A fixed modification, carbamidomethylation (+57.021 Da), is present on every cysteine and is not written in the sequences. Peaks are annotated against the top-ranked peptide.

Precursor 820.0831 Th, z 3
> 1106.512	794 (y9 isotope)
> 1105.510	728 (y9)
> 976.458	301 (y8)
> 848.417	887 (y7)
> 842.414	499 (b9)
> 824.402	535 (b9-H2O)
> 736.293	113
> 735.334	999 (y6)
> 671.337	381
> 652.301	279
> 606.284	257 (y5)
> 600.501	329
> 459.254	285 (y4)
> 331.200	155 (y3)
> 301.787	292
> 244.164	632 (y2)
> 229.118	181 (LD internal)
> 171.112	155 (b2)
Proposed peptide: LGTDSPASILLDAVEQLEM[Oxidation]QSPK (highly likely, 90%)
PTMs: oxidation on M19 | Molecular formula: C105H176N26O39S | Precursor mass error: -1.4 ppm | Cleavages seen: 10 of 22 | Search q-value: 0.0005 | Species: Sordaria macrospora | Observed mass: 2457.227 Da | Stretches of unproven order: L1-G2, T3-I9, L10-V14, P22-K23

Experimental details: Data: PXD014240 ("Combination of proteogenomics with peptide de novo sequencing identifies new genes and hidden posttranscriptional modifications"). Biological source: Sordaria macrospora. Recorded for this sample: strain: R19027 (wild type); genotype: wild type; genome: PRJNA391581; material: mycelium; time: 7 days; medium: BMM liquid medium; method: trypsin digestion, pH 8. The enzyme used for digestion was trypsin.